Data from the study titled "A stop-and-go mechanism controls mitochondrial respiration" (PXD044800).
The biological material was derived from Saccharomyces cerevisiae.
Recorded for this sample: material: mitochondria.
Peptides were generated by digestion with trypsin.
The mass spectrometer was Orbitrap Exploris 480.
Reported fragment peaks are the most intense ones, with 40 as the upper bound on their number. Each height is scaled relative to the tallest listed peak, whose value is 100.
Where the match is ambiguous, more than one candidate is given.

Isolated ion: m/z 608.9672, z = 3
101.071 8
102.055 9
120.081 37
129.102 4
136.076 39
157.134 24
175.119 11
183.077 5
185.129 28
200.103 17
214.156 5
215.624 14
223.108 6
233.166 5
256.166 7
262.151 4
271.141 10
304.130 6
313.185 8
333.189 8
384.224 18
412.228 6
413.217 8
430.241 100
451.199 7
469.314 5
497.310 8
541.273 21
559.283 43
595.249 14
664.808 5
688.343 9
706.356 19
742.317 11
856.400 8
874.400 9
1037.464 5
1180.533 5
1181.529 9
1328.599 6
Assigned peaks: y(1) +R (175.119); y(2) +S (262.151); y(3) +A (333.189); y(4) +P (430.241); y(4)(2+) (215.624); y(5) +E (559.283); y(6) +F (706.356); y(8) +N[Ammonia-loss]A (874.400); y(9) +Y (1037.464); y(11) +GS (1181.529); y(12) +F (1328.599); y(12)(2+) (664.808); y(16)(2+) (856.400); b(2) +LA (185.129); b(3) +A (256.166); b(4) +Q (384.224); b(5) +I (497.310); y(4)-18 (412.228); y(4)-17 (413.217); y(5)-18 (541.273); y(5)-18(2+) (271.141); y(6)-18 (688.343); a(2) (157.134); a(5) (469.314); internal AQ (200.103); internal AQI (313.185); imm. Q (101.071); imm. E (102.055); imm. F (120.081); imm. Y (136.076)
Sequence: LAAQIFGSYN[Ammonia-loss]AFEPASR
Estimated probability: 0.70
Precursor neutral mass: 1823.880 Da